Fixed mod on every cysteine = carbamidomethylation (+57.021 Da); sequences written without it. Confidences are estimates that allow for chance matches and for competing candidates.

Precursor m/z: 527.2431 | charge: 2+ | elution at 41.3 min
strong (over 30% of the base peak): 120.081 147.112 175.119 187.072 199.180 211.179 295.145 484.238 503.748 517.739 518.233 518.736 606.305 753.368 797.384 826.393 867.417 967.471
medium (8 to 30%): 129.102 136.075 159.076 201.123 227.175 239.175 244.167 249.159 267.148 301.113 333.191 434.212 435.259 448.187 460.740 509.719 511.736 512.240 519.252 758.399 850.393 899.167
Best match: GENFSWWK (secure)
Monoisotopic mass: 1052.4716 Da; Precursor mass error: +0.1 ppm; Intensity explained: 50%; Cleavages seen: 5 of 7; Measured neutral mass: 1052.472 Da; Residues whose order the peaks leave open: G1-E2, S5-W6
Peaks accounted for: {"147.112": "y1", "333.191": "y2", "606.305": "y4", "753.368": "y5", "867.417": "y6", "434.212": "y6 2+", "187.072": "b2", "301.113": "b3", "448.187": "b4", "129.102": "y1-H2O", "295.145": "y4-NH3 2+", "850.393": "y6-NH3", "159.076": "a2", "518.233": "precursor-H2O 2+", "518.736": "precursor-NH3 2+", "120.081": "imm F"}

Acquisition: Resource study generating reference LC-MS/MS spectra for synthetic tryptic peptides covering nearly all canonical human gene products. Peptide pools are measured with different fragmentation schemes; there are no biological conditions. Sample conditions: run type: standard. Method used for fragmentation: HCD. Origin: chemical peptide synthesis.